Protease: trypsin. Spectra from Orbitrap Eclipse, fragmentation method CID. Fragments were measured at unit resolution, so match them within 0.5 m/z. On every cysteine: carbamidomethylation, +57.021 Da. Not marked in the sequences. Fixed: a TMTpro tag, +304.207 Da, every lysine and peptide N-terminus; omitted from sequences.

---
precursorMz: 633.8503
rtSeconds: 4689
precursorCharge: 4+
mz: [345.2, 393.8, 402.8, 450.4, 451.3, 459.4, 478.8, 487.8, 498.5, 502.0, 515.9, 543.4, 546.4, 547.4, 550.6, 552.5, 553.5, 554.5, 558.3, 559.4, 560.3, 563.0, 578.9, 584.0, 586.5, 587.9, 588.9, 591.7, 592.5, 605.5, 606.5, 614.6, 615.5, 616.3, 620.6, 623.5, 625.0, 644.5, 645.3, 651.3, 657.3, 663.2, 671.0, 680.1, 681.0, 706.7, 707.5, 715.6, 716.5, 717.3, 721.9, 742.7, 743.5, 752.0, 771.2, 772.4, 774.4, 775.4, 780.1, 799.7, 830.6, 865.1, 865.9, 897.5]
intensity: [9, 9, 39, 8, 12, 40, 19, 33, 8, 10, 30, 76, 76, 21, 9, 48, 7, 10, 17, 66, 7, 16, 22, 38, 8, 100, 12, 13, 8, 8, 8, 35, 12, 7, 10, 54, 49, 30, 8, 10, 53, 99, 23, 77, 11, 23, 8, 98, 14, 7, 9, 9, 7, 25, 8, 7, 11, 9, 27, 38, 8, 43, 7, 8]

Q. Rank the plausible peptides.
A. {"GALPDDTEALQSLIDTHK": 0.99}

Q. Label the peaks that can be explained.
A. 451.3 = y1 | 345.2 = y3^2 | 402.8 = y4^2 | 459.4 = y5^2 | 515.9 = y6^2 | 559.4 = y7^2 | 623.5 = y8^2 | 680.1 = y9^2 | 715.6 = y10^2 | 780.1 = y11^2 | 830.6 = y12^2 | 663.2 = y15^3 | 546.4 = b3 | 587.9 = b9^2 | 644.5 = b10^2 | 752.0 = b12^2 | 865.1 = b14^2 | 578.9 = b9-H2O^2 | 547.4 = b3 M+1

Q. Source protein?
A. Microtubule-actin cross-linking factor 1, isoforms 6/7 (MACF1, O94854), residues 2923 to 2940.

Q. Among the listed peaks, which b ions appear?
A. b3, b9, b10, b12 and b14.